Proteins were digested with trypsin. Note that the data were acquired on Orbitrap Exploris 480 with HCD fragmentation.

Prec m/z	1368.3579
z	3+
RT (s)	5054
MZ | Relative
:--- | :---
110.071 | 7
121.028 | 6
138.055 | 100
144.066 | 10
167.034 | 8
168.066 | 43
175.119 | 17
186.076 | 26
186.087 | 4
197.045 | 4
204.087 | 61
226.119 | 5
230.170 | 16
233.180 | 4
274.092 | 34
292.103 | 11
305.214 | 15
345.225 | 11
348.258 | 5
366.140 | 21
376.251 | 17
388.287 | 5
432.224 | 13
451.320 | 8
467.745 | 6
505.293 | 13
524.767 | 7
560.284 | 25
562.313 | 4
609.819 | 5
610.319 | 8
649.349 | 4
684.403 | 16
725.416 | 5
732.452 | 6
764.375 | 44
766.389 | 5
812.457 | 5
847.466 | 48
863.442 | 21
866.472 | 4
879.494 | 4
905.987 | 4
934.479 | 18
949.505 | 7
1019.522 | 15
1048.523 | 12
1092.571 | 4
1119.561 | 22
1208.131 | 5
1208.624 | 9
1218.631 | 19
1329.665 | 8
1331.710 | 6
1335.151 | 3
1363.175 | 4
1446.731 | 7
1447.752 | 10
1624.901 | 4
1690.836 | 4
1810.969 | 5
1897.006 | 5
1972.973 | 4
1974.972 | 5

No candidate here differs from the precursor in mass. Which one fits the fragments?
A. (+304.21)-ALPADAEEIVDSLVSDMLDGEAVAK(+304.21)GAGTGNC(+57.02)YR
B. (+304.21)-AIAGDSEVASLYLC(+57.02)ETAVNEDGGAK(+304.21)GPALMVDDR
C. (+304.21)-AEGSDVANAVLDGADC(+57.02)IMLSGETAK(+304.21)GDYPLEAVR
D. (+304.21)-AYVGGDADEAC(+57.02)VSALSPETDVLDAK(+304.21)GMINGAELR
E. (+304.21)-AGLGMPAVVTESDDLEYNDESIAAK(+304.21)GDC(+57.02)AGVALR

C, sequence (+304.21)-AEGSDVANAVLDGADC(+57.02)IMLSGETAK(+304.21)GDYPLEAVR. Per candidate, the matched b and y ions number 2 for A, 2 for B, 19 for C, 2 for D and 2 for E.

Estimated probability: 0.99
Peaks accounted for: 175.119 [y1]; 305.214 [cleaved tag]; 345.225 [y3]; 348.258 [a1]; 376.251 [b1]; 505.293 [b2]; 562.313 [b3]; 649.349 [b4]; 684.403 [y6]; 764.375 [b5]; 812.457 [y12^2+]; 847.466 [y7]; 863.442 [b6]; 934.479 [b7]; 1019.522 [y9]; 1048.523 [b8]; 1119.561 [b9]; 1218.631 [b10]; 1331.710 [b11]; 1446.731 [b12]; 1897.006 [y15]